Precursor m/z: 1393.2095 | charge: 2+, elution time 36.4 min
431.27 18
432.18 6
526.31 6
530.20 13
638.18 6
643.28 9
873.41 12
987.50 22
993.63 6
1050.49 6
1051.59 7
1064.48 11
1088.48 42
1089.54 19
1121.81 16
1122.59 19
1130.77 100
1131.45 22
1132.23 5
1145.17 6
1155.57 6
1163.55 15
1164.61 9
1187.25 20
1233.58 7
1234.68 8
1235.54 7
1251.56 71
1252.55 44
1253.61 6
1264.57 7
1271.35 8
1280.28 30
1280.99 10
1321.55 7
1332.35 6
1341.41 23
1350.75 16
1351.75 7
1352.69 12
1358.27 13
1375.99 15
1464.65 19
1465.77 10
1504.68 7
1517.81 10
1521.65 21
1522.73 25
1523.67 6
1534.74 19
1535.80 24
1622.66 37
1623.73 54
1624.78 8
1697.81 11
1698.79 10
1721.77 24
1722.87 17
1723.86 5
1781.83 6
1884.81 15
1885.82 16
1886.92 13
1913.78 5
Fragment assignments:
y4: 431.27
y4 iso1: 432.18
b5: 526.31
y5: 530.20
y6: 643.28
y8: 873.41
y9: 987.50
b9: 1064.48
y10: 1088.48
y10 iso1: 1089.54
y20++: 1130.77
b10: 1163.55
b10 iso1: 1164.61
y21++: 1187.25
y11-H2O: 1233.58
y11-NH3: 1234.68
y11-NH3 iso1: 1235.54
y11: 1251.56
y11 iso1: 1252.55
b11: 1264.57
y23++: 1280.28
b12: 1321.55
y12: 1350.75
y12 iso1: 1351.75
y13: 1464.65
y13 iso1: 1465.77
y14-NH3: 1504.68
y14: 1521.65
b14: 1534.74
y15: 1622.66
b15: 1697.81
b15 iso1: 1698.79
y16: 1721.77
y16 iso1: 1722.87
b16-NH3: 1781.83
y17: 1884.81
y17 iso1: 1885.82
Potential peptides: {"IIGEIPYDYVTGNVYTNTELVAGQR": 0.99}
PTMs: none
Formula: C125H193N31O41
Error: +2.7 ppm
Backbone bonds with an ion: 16 of 24
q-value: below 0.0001
From protein: inorganic diphosphatase (B2M23_08255, A0AAC9W335)
Observed mass: 2784.404 Da

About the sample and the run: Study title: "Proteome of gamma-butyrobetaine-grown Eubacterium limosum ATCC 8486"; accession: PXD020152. The sample analysed here came from Eubacterium limosum. Sample details: strain: ATCC 8486; genome: CP019962.1; material: cells; treatment: gamma-butyrobetaine as growth substrate; dose: 50 mM; medium: defined anaerobic low salt medium. Proteins were cut into peptides with trypsin. Spectra from Orbitrap Fusion. Low-resolution MS/MS; allow 0.5 m/z on fragment masses.